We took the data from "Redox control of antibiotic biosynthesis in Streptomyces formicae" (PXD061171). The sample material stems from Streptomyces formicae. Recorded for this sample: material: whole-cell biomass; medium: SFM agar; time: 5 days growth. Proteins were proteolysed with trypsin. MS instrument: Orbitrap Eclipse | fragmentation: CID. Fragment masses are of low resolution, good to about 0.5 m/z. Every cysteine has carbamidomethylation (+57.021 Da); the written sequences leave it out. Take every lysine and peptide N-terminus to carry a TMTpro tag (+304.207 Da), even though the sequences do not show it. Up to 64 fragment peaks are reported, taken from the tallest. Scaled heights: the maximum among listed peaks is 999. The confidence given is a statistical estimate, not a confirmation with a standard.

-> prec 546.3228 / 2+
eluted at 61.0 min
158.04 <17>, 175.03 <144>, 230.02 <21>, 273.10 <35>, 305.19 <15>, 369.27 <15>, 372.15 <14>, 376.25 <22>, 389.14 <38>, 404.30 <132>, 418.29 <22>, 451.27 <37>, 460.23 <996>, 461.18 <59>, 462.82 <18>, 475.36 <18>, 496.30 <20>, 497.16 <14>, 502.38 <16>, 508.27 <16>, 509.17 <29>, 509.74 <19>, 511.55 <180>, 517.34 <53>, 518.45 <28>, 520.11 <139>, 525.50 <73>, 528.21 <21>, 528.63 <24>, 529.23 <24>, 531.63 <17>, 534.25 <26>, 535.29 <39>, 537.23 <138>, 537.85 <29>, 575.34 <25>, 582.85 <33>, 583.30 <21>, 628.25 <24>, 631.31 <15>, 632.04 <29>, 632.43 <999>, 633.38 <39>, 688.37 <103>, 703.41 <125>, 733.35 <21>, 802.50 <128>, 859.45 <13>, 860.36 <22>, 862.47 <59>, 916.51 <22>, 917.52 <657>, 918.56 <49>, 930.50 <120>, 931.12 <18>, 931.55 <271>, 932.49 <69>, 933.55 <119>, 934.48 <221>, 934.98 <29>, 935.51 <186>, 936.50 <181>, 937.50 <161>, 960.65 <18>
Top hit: VLDAVDR (high)
Calculated mass: 1090.6307 Da; Precursor mass error: +0.3 ppm; Explained intensity: 60%; Precursor neutral mass: 1090.631 Da
Peak assignments: {"y1+": 175.03, "y3+": 389.14, "y4+": 460.23, "y5+": 575.34, "y6+": 688.37, "b1+": 404.30, "b2+": 517.34, "b3+": 632.43, "b4+": 703.41, "b5+": 802.50, "b6+": 917.52, "y2-NH3+": 273.10, "a1+": 376.25, "p-H2O++": 537.23, "y4+ iso1": 461.18, "b3+ iso1": 633.38, "b6+ iso1": 918.56}